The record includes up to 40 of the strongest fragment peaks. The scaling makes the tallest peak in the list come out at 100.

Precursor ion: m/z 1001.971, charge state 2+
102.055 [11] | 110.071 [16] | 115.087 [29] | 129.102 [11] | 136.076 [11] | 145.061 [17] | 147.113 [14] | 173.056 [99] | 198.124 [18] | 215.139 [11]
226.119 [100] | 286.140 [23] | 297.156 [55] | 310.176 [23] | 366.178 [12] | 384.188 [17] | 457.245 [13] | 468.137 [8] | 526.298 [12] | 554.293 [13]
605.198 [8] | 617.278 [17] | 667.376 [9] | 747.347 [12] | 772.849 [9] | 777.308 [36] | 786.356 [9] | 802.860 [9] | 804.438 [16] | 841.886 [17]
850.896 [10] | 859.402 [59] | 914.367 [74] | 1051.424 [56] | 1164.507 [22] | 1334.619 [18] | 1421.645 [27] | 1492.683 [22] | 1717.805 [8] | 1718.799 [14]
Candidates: {"[Carbamyl]-ELPQASGLLHHC[Carbamidomethyl]C[Carbamidomethyl]FYK": 0.99}
Modifications: carbamylation on the N-terminus, carbamidomethylation on C12 and carbamidomethylation on C13; Theoretical neutral mass: 2001.9189 Da; Explained intensity: 85%; Cleavages seen: 13 of 15; From protein: Amine oxidase [copper-containing] 3 (AOC3, Q16853); Taxon: Homo sapiens
Peak assignments:
- 102.055: imm E
- 110.071: imm H
- 129.102: y1-H2O
- 136.076: imm Y
- 145.061: a1
- 147.113: y1
- 173.056: b1
- 198.124: internal PQ-CO
- 226.119: internal PQ
- 286.140: b2
- 297.156: internal PQA
- 310.176: y2
- 384.188: internal PQAS
- 457.245: y3
- 468.137: internal C[Carbamidomethyl]C[Carbamidomethyl]F
- 554.293: internal PQASGL
- 605.198: internal HC[Carbamidomethyl]C[Carbamidomethyl]F
- 617.278: y4
- 777.308: y5
- 850.896: y14-NH3++
- 859.402: y14++
- 914.367: y6
- 1051.424: y7
- 1164.507: y8
- 1334.619: y10
- 1421.645: y11
- 1492.683: y12
- 1717.805: y14
- 1718.799: y14 13C

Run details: Sample origin: Homo sapiens. The sample: clinical group: histologically normal; time: adult; material: lung; extract: basic reversed-phase peptide fractionation; method: basic reversed-phase fractionation, LTQ Orbitrap Velos; fraction: 16. Enzyme: trypsin. Fragmentation | HCD.